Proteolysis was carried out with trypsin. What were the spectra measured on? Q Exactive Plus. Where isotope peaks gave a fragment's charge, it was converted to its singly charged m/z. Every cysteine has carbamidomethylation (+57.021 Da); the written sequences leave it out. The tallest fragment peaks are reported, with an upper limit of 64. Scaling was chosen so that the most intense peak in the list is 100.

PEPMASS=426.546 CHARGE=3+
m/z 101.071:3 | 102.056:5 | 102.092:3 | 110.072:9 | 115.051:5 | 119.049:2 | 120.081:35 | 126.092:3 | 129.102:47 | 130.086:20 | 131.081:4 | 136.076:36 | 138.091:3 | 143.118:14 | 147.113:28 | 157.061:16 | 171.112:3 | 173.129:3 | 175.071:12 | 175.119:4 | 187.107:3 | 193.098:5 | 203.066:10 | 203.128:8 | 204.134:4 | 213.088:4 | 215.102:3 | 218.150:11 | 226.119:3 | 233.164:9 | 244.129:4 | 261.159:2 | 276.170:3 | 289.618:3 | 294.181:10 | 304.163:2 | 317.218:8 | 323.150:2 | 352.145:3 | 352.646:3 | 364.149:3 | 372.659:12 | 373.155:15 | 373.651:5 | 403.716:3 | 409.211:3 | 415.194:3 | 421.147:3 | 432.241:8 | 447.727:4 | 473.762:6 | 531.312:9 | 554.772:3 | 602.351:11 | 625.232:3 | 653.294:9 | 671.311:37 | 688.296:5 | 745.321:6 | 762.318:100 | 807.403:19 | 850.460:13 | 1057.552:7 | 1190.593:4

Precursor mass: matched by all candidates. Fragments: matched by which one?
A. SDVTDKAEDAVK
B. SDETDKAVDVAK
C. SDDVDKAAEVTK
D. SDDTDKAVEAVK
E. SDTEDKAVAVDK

Choice B, SDETDKAVDVAK.

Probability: 0.99
Matched peaks: immonium E 102.056, y1-H2O 129.102, y1-NH3 130.086, y1 147.113, a2 175.071, b2 203.066, y2 218.150, y3 317.218, y4 432.241, y9^2+ 473.762, y5 531.312, y6 602.351, y10-H2O 1057.552, y11 1190.593